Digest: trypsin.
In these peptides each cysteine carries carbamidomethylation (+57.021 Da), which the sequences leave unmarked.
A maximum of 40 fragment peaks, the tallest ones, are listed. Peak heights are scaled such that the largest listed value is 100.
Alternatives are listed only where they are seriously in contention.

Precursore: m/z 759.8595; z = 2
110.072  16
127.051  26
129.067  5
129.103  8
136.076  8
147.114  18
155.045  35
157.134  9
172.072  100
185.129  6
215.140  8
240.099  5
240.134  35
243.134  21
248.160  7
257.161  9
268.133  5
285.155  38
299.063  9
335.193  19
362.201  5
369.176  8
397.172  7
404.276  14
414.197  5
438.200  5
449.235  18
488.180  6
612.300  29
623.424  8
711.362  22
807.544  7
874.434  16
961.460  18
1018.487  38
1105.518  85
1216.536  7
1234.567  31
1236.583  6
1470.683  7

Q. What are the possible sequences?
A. GNLESGSYVYNSTK (99%)

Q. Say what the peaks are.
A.
m/z 147.114: y1
m/z 248.160: y2
m/z 335.193: y3
m/z 449.235: y4
m/z 612.300: y5
m/z 711.362: y6
m/z 874.434: y7
m/z 961.460: y8
m/z 1018.487: y9
m/z 1105.518: y10
m/z 1234.567: y11
m/z 172.072: b2
m/z 285.155: b3
m/z 414.197: b4
m/z 129.103: y1-H2O
m/z 1216.536: y11-H2O
m/z 155.045: b2-NH3
m/z 268.133: b3-NH3
m/z 397.172: b4-NH3
m/z 257.161: a3
m/z 215.140: internal LE-CO
m/z 243.134: internal LE
m/z 136.076: immonium Y

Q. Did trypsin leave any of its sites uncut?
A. No missed cleavages.

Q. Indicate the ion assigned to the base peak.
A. At m/z 172.072: b2, corresponding to the first 2 residues (GN), charge 1+.

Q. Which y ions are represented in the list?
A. y1, y2, y3, y4, y5, y6, y7, y8, y9, y10 and y11.